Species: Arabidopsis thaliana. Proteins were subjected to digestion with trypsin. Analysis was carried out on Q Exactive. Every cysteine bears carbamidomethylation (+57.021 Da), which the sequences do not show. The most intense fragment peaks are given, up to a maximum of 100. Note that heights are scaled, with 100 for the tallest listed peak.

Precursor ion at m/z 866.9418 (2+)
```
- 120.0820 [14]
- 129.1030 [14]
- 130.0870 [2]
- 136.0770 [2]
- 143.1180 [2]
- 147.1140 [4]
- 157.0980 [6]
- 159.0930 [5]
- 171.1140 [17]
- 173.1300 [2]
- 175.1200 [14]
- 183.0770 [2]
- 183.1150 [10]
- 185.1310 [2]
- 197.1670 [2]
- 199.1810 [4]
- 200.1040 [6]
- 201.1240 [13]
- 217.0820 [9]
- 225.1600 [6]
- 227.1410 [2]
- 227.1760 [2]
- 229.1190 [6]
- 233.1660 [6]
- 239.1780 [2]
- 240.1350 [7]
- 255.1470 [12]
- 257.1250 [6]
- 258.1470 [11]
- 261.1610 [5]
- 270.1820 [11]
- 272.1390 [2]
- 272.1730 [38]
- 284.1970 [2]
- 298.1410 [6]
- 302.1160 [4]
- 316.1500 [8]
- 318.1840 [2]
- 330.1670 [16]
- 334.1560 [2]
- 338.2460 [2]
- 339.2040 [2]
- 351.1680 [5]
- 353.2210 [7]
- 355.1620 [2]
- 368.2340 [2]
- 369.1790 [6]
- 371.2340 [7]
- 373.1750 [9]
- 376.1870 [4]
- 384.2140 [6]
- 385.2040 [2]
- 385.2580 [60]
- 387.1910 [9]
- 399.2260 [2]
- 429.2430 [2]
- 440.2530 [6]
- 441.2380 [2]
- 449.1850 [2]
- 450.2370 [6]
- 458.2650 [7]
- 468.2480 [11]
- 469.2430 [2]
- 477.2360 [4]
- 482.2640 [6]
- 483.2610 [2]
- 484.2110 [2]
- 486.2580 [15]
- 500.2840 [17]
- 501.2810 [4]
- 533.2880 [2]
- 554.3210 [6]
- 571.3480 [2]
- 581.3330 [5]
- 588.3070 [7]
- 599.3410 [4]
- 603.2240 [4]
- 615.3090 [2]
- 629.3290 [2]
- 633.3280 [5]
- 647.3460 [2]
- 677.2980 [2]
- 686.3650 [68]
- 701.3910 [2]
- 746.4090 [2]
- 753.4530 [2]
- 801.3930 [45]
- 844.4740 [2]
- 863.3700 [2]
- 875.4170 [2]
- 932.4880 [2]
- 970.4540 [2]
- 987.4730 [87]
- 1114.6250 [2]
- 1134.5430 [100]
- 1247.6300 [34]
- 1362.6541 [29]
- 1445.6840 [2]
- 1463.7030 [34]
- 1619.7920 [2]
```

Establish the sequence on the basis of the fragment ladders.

The precursor, m/z 866.9418 with charge state 2+, has neutral mass 1731.869 Da.

y series (read from the C-terminus; start 19.018, water plus a proton):
y1 175.1200: +156.1022 = R
y2 272.1730: +97.0530 = P
y3 385.2580: +113.0850 = L/I
y4 500.2840: +115.0260 = D
y5 686.3650: +186.0810 = W
y6 801.3930: +115.0280 = D
y7 987.4730: +186.0800 = W
y8 1134.5430: +147.0700 = F
y9 1247.6300: +113.0870 = L/I
y10 1362.6541: +115.0241 = D
y11 1463.7030: +101.0489 = T
y 1619.7920: +156.0890 = a gap (could be R, or G + V, in either order)
Subtracting the last y ion from MH+: 113.08 = L/I

b ions in order from the N-terminus, measured from a proton (1.007):
b2 171.1140: +170.1067 = a gap (could be A + V, or G + L/I, in either order)
b3 270.1820: +99.0680 = V
b4 371.2340: +101.0520 = T
b5 486.2580: +115.0240 = D
b6 599.3410: +113.0830 = L/I
b7 746.4090: +147.0680 = F
b8 932.4880: +186.0790 = W

Given the precursor mass, the b ion at 171.1140 and the y ion at 1619.7920 break bonds that are 57.02 apart: G

For the matched peptide, LGVTDLFWDWDLPR, the calculated mass is 1731.862 Da. The mass differences alone cannot distinguish L from I.

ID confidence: 99%
Ions assigned:
- 120.0820: immonium F
- 129.1030: GV-CO internal
- 143.1180: a_2
- 157.0980: GV internal
- 159.0930: immonium W
- 171.1140: b_2
- 173.1300: VT-CO internal
- 175.1200: y_1
- 183.1150: VT-H2O internal
- 201.1240: VT internal
- 217.0820: TD internal
- 229.1190: DL internal
- 233.1660: LF-CO internal
- 240.1350: GVT-H2O internal
- 255.1470: y_2-NH3
- 258.1470: GVT internal
- 261.1610: LF internal
- 270.1820: b_3
- 272.1730: y_2
- 298.1410: VTD-H2O internal
- 302.1160: WD internal
- 316.1500: VTD internal
- 330.1670: TDL internal
- 334.1560: FW internal
- 353.2210: b_4-H2O
- 368.2340: y_3-NH3
- 371.2340: b_4
- 373.1750: GVTD internal
- 376.1870: DLF internal
- 385.2580: y_3
- 449.1850: FWD internal
- 458.2650: a_5
- 468.2480: b_5-H2O
- 477.2360: TDLF internal
- 483.2610: y_4-NH3
- 486.2580: b_5
- 500.2840: y_4
- 571.3480: a_6
- 581.3330: b_6-H2O
- 599.3410: b_6
- 603.2240: WDWD internal
- 615.3090: y_9-H2O^2+
- 686.3650: y_5
- 746.4090: b_7
- 801.3930: y_6
- 932.4880: b_8
- 970.4540: y_7-NH3
- 987.4730: y_7
- 1134.5430: y_8
- 1247.6300: y_9
- 1362.6541: y_10
- 1445.6840: y_11-H2O
- 1463.7030: y_11
- 1619.7920: y_13